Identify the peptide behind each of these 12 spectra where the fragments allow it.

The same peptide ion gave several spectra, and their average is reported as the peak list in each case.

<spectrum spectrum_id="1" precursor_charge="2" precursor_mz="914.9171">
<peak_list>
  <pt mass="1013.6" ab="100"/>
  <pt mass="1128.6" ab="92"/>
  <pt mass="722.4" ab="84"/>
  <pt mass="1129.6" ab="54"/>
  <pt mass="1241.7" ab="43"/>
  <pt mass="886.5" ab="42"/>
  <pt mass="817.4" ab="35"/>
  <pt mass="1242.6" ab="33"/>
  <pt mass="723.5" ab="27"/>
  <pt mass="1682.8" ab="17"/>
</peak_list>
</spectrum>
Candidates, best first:
- DLDDELDKYMGSSNVK (0.90)
Matched intensity: 85%
Interpreted peaks: 1013.6 y9 | 1128.6 y10 | 722.4 y7 | 1129.6 y10+i | 1241.7 y11 | 1242.6 y11+i | 723.5 y7+i | 1682.8 b15

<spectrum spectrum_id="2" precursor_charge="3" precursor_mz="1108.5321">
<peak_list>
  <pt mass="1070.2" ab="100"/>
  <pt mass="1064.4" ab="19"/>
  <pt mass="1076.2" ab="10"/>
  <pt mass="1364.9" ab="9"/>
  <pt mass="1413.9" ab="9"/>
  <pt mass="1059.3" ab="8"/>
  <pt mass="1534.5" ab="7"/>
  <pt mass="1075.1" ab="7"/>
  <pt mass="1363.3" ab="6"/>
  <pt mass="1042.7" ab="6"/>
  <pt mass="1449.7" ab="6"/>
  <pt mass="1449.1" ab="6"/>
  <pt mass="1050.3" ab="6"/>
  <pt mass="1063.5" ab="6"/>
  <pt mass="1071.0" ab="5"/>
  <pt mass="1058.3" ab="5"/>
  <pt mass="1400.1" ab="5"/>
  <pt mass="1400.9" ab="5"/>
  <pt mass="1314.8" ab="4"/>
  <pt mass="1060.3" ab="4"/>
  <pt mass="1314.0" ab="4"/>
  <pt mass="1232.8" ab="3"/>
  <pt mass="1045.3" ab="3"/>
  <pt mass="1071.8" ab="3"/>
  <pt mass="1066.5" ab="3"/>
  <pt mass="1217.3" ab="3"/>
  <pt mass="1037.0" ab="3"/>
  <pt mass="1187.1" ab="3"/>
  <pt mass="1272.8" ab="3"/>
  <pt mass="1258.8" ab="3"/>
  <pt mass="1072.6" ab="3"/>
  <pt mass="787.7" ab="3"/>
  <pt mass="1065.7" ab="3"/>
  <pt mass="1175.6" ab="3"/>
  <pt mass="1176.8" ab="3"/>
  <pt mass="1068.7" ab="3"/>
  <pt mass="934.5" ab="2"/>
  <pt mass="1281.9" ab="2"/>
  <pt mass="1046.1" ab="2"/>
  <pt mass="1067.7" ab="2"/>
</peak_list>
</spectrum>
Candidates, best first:
- QQGLATYEFVEEEKS(+79.97)LTDKLLEEESVTK (0.55)
- QQGLATYEFVEEEKSLT(+79.97)DKLLEEESVTK (0.20)
- QQGLATYEFVEEEKSLTDKLLEEES(+79.97)VTK (0.05)
Localization is not certain.
Interpreted peaks for the first candidate: 1076.2 parent-H3PO4^3 | 1364.9 y23-H3PO4^2 | 1413.9 y23^2 | 1534.5 y26^2 | 1075.1 b18^2 | 1363.3 y22^2 | 1449.1 y24^2 | 1232.8 y21-H3PO4^2 | 1045.3 y18-H3PO4^2 | 1217.3 y20^2 | 787.7 y14-H3PO4^2 | 1175.6 y10 | 934.5 y8

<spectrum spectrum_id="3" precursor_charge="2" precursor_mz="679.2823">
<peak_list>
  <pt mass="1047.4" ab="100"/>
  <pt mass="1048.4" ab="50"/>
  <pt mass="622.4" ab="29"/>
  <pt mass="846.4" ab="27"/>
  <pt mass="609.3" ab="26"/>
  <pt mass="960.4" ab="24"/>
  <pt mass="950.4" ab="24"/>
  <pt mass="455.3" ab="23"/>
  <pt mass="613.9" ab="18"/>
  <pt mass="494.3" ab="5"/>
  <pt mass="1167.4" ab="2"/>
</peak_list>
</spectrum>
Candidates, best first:
- YFSNNYNS(+79.97)LR (0.45)
- YFSNNY(+79.97)NSLR (0.45)
Localization is not certain.
Interpreted peaks for the first candidate: 1047.4 y8 | 1048.4 y8+i | 846.4 y6 | 609.3 b5-NH3 | 960.4 y7 | 455.3 y3 | 494.3 b4-H2O

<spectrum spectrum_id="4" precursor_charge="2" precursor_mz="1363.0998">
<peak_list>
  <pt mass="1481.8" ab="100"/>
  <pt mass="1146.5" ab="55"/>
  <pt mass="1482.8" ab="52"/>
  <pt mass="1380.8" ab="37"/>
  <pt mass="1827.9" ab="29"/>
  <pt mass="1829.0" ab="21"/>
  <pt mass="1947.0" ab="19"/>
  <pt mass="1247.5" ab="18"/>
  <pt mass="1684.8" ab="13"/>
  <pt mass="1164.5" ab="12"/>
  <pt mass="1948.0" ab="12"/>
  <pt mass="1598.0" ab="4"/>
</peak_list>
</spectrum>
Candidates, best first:
- KDETAASDC(+57.02)ADT(+79.97)PNILYVGPHQSR (0.20)
- KDETAAS(+79.97)DC(+57.02)ADTPNILYVGPHQSR (0.20)
- KDET(+79.97)AASDC(+57.02)ADTPNILYVGPHQSR (0.15)
Localization is not certain.
Interpreted peaks for the first candidate: 1146.5 b11-H2O | 1380.8 y12 | 1947.0 b18-H3PO4 | 1247.5 b12-H3PO4 | 1684.8 b16-H3PO4 | 1164.5 b11 | 1948.0 b18-H3PO4+i

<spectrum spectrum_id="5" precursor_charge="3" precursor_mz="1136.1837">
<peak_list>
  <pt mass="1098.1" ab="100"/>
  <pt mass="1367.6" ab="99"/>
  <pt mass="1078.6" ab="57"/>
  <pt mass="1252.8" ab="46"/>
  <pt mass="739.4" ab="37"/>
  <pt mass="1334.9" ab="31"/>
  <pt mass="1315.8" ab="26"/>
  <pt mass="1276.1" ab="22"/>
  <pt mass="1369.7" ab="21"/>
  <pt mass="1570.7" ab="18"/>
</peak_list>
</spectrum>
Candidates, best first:
- STLC(+57.02)NTKPLS(+79.97)C(+57.02)DILEQVNEEQQMFNSIK (0.20)
- S(+79.97)TLC(+57.02)NTKPLSC(+57.02)DILEQVNEEQQMFNSIK (0.15)
- STLC(+57.02)NT(+79.97)KPLSC(+57.02)DILEQVNEEQQMFNSIK (0.10)
- ST(+79.97)LC(+57.02)NTKPLSC(+57.02)DILEQVNEEQQMFNSIK (0.10)
Localization is not certain.
Interpreted peaks for the first candidate: 1367.6 y11 | 1252.8 y21-H3PO4^2 or y20^2 | 739.4 y6 | 1334.9 b22^2 | 1570.7 b13

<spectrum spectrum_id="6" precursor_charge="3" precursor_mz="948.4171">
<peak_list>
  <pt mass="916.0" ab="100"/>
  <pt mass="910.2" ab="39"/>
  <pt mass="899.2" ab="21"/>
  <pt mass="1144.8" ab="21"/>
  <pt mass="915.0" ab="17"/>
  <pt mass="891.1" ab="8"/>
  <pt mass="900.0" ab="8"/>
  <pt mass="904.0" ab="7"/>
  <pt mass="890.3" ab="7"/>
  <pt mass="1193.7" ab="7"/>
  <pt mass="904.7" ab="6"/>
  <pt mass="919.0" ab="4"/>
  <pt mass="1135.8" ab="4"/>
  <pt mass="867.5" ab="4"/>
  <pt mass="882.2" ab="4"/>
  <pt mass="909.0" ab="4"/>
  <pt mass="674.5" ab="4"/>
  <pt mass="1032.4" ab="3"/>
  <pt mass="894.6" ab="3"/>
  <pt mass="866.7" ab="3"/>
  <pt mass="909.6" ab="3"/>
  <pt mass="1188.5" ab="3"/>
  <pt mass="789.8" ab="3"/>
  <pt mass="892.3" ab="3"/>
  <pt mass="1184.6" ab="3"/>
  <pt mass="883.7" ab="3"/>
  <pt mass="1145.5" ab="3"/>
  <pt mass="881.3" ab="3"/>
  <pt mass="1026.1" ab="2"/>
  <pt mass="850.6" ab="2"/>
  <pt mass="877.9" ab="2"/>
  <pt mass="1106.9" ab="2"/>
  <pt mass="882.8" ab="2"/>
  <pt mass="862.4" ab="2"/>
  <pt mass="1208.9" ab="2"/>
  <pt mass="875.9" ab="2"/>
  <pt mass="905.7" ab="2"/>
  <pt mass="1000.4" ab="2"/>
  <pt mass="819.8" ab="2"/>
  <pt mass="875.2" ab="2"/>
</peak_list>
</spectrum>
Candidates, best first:
- NSQKPANEDS(+79.97)DDDSWSKEDKINIK (0.45)
- NS(+79.97)QKPANEDSDDDSWSKEDKINIK (0.15)
- NSQKPANEDSDDDSWS(+79.97)KEDKINIK (0.15)
- NSQKPANEDSDDDS(+79.97)WSKEDKINIK (0.10)
Localization is not certain.
Interpreted peaks for the first candidate: 916.0 parent-H3PO4^3 | 1144.8 y20-H3PO4^2 or y19^2 | 1193.7 y20^2

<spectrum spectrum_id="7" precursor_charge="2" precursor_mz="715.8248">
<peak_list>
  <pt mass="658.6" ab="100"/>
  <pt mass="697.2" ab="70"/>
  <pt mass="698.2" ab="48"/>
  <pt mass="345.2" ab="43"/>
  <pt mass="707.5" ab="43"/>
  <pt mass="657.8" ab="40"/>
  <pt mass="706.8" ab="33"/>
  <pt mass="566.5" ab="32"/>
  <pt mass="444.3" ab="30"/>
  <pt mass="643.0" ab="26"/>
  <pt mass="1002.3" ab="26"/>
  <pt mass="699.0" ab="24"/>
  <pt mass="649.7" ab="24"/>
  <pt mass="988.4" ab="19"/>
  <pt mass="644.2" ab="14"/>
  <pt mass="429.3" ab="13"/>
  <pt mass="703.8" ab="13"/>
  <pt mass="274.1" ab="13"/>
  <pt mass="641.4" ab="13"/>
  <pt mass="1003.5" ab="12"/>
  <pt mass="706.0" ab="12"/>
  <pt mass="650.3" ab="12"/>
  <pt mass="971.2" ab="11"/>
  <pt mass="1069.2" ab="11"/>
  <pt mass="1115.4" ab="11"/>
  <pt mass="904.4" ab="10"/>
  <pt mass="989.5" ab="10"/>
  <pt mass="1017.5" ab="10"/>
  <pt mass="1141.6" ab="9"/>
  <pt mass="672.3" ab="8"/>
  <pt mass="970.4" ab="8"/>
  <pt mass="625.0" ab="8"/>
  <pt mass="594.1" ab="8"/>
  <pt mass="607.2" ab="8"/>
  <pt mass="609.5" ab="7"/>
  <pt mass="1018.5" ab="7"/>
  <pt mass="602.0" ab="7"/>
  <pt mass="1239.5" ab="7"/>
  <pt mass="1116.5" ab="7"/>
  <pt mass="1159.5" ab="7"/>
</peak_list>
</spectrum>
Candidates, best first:
- NSNLS(+79.97)NNYVAVR (0.99)
Matched intensity: 50%
Interpreted peaks: 658.6 y11^2 | 345.2 y3 | 706.8 parent-H2O^2 | 566.5 y10-H3PO4^2 | 444.3 y4 | 1002.3 y8 | 988.4 b9-H3PO4 | 429.3 b4 | 274.1 y2 | 1003.5 y8+i | 1069.2 b9-NH3 | 1115.4 y9 | 904.4 y8-H3PO4 | 989.5 b9-H3PO4+i | 1017.5 y9-H3PO4 | 970.4 b8-NH3 | 607.2 y5 | 1018.5 y9-H3PO4+i | 1239.5 b11-NH3 | 1116.5 y9+i

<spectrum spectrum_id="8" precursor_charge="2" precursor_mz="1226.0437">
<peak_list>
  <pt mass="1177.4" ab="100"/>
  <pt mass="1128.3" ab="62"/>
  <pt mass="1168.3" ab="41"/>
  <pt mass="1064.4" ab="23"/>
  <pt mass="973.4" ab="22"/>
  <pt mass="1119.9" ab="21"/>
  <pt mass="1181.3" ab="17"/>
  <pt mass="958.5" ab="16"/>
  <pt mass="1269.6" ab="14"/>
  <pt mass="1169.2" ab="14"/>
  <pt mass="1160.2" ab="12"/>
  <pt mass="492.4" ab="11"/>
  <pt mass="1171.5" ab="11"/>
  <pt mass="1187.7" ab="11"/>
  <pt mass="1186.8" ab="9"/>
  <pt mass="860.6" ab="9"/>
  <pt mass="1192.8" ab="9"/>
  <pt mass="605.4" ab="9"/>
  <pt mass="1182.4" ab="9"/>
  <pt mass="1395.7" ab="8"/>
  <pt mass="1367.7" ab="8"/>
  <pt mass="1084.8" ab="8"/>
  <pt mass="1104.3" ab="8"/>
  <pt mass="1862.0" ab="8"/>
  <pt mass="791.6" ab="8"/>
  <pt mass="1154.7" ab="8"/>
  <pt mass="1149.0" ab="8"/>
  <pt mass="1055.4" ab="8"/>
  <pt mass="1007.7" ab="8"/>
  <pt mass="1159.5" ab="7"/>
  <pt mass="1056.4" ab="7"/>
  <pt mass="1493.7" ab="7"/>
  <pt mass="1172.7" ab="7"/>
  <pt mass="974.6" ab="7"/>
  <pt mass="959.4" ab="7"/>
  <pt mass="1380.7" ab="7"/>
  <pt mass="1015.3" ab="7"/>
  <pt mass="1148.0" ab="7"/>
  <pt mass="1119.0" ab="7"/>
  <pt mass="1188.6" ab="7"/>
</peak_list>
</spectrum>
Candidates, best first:
- IILNENEEES(+79.97)ELS(+79.97)WLTMLK (0.95)
Matched intensity: 44%
Interpreted peaks: 1177.4 parent-H3PO4^2 | 1064.4 y17-H3PO4^2 | 958.5 y7 | 1269.6 y10-H3PO4 | 492.4 y4 | 860.6 y7-H3PO4 | 605.4 y5 | 1395.7 b12-H3PO4 | 1367.7 y10 | 1084.8 b9 | 1862.0 b15-H3PO4 | 791.6 y6 | 1007.7 y16-H3PO4^2 | 1493.7 b12 | 959.4 y7+i | 1380.7 b11

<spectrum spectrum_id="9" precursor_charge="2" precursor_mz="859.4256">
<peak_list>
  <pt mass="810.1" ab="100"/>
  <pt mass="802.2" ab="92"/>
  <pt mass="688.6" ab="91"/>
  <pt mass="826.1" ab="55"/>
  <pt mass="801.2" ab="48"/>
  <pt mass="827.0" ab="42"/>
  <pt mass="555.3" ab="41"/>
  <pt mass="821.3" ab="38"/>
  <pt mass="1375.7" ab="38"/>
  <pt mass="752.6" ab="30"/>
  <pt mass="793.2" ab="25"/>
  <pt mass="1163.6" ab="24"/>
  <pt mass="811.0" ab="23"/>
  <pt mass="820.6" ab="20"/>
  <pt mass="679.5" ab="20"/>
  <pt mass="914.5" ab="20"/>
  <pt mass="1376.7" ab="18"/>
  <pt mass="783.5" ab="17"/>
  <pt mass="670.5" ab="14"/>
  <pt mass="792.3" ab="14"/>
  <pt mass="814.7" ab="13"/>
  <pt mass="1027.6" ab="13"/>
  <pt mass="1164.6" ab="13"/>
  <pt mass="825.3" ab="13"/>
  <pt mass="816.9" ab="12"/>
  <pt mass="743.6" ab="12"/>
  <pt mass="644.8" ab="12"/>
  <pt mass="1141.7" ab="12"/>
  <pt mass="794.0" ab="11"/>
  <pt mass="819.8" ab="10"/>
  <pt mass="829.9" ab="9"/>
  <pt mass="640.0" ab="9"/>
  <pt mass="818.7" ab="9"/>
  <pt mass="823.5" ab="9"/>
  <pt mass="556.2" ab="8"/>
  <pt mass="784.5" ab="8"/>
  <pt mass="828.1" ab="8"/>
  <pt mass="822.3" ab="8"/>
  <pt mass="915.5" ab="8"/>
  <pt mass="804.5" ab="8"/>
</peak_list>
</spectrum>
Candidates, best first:
- DVKPHNIMIDHENR (0.99)
Matched intensity: 51%
Interpreted peaks: 802.2 y13^2 | 688.6 y11^2 | 555.3 y4 | 1375.7 y11 | 752.6 y12^2 | 1163.6 b10 | 679.5 y11-H2O^2 | 914.5 y7 | 1376.7 y11+i | 783.5 y6 | 670.5 y5 | 1027.6 y8 | 1164.6 b10+i | 743.6 y12-H2O^2 | 1141.7 y9 | 640.0 y10^2 | 556.2 y4+i | 784.5 y6+i | 915.5 y7+i | 804.5 b7

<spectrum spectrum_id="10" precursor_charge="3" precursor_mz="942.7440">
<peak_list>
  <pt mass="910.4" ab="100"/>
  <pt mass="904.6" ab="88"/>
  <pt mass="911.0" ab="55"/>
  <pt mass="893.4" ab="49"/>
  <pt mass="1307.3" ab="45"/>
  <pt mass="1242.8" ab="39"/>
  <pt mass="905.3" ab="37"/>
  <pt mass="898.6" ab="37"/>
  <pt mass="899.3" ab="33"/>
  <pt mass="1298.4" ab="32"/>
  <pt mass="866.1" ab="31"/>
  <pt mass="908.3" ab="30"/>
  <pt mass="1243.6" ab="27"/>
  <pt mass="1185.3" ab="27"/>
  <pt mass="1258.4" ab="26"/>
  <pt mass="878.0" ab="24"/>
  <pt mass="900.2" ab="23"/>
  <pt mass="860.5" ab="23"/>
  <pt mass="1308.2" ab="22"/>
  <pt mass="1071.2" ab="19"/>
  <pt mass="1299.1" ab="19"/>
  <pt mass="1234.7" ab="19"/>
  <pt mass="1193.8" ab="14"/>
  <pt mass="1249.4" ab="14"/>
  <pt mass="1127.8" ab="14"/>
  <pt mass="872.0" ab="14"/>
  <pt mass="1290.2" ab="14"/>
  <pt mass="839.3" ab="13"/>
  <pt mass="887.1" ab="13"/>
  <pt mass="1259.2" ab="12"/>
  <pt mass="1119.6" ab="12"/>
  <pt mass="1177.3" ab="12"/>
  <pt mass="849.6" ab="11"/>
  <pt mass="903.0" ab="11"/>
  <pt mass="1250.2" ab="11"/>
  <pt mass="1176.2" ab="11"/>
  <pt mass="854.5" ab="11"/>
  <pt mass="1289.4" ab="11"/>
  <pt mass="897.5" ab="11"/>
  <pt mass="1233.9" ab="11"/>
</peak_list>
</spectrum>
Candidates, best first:
- NVEDNNNNNTNTSNEEEKKNIS(+79.97)PK (0.60)
- NVEDNNNNNTNTS(+79.97)NEEEKKNISPK (0.15)
- NVEDNNNNNTNT(+79.97)SNEEEKKNISPK (0.05)
- NVEDNNNNNT(+79.97)NTSNEEEKKNISPK (0.05)
Localization is not certain.
Interpreted peaks for the first candidate: 910.4 parent-H3PO4^3 | 893.4 b16-H2O^2 | 1307.3 y22^2 | 1242.8 y21^2 | 1185.3 y20^2 | 1071.2 y18^2 | 849.6 y14^2

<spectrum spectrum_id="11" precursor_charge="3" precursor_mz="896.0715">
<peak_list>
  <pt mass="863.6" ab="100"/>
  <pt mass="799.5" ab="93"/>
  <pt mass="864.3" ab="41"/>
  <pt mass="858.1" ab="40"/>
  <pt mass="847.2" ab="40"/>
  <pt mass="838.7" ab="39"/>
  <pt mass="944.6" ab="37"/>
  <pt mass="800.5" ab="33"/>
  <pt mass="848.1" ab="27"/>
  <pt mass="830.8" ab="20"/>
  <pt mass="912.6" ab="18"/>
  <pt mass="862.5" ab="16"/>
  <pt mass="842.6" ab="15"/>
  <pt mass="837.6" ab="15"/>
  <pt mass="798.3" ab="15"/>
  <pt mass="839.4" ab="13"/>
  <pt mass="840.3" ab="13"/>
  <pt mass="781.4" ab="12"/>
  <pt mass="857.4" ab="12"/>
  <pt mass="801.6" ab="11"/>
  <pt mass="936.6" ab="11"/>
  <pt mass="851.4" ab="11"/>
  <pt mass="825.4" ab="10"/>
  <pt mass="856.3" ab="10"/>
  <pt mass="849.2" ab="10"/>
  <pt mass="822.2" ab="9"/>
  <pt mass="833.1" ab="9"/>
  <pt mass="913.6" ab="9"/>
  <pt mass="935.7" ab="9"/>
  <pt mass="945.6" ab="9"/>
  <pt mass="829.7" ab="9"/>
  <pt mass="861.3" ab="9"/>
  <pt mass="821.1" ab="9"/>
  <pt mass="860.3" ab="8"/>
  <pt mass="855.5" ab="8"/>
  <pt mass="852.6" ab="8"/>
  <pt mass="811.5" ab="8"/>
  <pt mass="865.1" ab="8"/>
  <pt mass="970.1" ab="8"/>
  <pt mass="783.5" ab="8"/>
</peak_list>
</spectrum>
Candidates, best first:
- KKDTNELY(+79.97)MDENNVIPGHMTTR (0.35)
- KKDT(+79.97)NELYMDENNVIPGHMTTR (0.15)
Localization is not certain.
Interpreted peaks for the first candidate: 799.5 y7 | 838.7 b13^2 | 944.6 b15^2 | 800.5 y7+i | 912.6 y8 | 781.4 b12^2 or y7-H2O | 913.6 y8+i | 811.5 b7-H2O

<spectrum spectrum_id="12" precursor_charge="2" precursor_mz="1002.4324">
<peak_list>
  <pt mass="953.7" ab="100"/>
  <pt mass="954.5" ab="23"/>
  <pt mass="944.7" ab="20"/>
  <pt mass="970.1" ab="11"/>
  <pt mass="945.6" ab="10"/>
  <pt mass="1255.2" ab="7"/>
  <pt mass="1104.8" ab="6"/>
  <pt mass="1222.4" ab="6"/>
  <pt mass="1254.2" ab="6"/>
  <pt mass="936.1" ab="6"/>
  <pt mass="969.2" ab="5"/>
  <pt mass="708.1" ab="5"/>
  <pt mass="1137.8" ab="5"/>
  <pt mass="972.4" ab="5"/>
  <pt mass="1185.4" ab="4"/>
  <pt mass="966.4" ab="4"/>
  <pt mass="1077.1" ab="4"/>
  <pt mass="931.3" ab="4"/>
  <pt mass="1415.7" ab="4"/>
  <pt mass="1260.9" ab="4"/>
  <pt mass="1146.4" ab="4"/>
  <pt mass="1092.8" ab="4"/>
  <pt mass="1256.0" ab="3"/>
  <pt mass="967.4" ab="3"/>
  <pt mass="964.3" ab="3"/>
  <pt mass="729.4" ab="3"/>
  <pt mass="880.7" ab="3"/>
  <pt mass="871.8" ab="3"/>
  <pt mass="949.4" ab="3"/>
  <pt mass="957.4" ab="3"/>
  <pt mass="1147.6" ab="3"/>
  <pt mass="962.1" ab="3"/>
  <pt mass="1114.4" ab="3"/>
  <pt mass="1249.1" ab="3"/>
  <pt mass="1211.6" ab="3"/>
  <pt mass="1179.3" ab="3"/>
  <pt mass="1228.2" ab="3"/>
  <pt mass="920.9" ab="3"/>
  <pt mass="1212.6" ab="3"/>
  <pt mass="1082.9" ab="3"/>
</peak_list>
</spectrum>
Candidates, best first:
- WGFTPFS(+79.97)KDEYQQYK (0.65)
- WGFT(+79.97)PFSKDEYQQYK (0.25)
Localization is not certain.
Interpreted peaks for the first candidate: 953.7 parent-H3PO4^2 | 1415.7 y10 | 1146.4 b9 | 729.4 y5 | 1147.6 b9+i

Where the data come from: The sample material stems from Plasmodium falciparum. How were the ions fragmented? By CID. Low-resolution MS/MS; allow 0.5 m/z on fragment masses.